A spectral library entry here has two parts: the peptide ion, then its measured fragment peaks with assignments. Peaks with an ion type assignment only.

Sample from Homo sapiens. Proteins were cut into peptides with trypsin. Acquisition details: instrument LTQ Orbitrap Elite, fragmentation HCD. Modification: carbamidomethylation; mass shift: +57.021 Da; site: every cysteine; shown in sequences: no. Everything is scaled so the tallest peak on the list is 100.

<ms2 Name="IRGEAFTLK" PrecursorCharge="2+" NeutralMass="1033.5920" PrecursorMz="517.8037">
<m_z>120.0807 129.1020 130.0860 147.1126 242.1871 253.1665 260.1967 270.1895 361.2446 379.2041 388.2083 456.2552 508.8006 527.2969 646.3702 674.3605 747.4141 757.3998 765.4143 775.4078 860.4960 888.4922</m_z>
<rel_int>38 80 68 100 6 12 30 4 13 6 11 10 19 23 23 64 44 59 11 93 67 43</rel_int>
<ann>"imm(F)" "y1-H2O" "y1-NH3" "y1" "y2-H2O" "b2-NH3" "y2" "b2" "y3" "b7-H2O++" "b7++" "b4" "prec-H2O++" "b5" "a6" "b6" "a7" "b7-H2O" "y7" "b7" "a8" "b8"</ann>
</ms2>
Posterior probability: 0.99

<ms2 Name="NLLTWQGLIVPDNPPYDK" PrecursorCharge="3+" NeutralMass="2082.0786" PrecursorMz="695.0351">
<m_z>136.0754 159.0914 200.1391 213.0865 228.1347 262.1382 288.1339 327.1289 341.2174 372.1644 424.1847 424.2546 442.2648 473.2139 522.2514 601.2964 619.3066 733.3490 795.4059 796.4031 813.4283 848.3783 908.4955 909.4838 926.5074 928.4098 945.4282 1044.5000 1157.5803</m_z>
<rel_int>11 16 48 13 22 5 6 13 15 5 7 6 5 40 15 6 80 30 8 15 24 13 8 10 8 7 100 18 9</rel_int>
<ann>"imm(Y)" "imm(W)" "a2" "internal PD" "b2" "y2" "internal TW" "internal PDN" "b3" "internal WQG" "internal PDNP" "b4-H2O" "b4" "y8++" "y4" "y5-H2O" "y5" "y6" "b7-H2O" "b7-NH3" "b7" "y7" "b8-H2O" "b8-NH3" "b8" "y8-NH3" "y8" "y9" "y10"</ann>
</ms2>
Posterior probability: 0.99

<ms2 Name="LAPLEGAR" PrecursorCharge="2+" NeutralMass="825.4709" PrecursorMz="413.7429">
<m_z>157.1331 158.0925 175.1189 303.1773 321.6821 432.2201 545.3041 642.3567 713.3867</m_z>
<rel_int>41 9 51 25 100 96 100 98 11</rel_int>
<ann>"a2" "y1-NH3" "y1" "y3" "y6++" "y4" "y5" "y6" "y7"</ann>
</ms2>
Posterior probability: 0.99

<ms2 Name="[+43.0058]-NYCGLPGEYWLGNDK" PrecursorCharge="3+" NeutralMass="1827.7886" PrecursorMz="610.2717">
<m_z>129.1017 133.0429 136.0754 147.1126 155.0811 158.0558 159.0912 218.0597 262.1396 284.1237 321.1187 324.0992 331.1412 358.1744 376.1826 381.1222 416.1759 433.2033 521.1450 538.1707 546.2872 589.7749 633.2646 732.3664 895.4288 1081.4923 1178.5442</m_z>
<rel_int>15 8 100 8 17 35 73 14 20 48 40 9 11 11 10 22 9 86 10 20 84 21 11 45 23 18 24</rel_int>
<ann>"y1-H2O" "imm(C(cam))" "imm(Y)" "y1" "internal PG" "b1" "imm(W)" "internal CG" "y2" "internal PGE" "b2" "internal YC" "internal CGL" "y3-H2O" "y3" "internal YCG" "y4-NH3" "y4" "b4-NH3" "b4" "y5" "y10++" "internal PGEYW" "y6" "y7" "y9" "y10"</ann>
</ms2>
Posterior probability: 0.90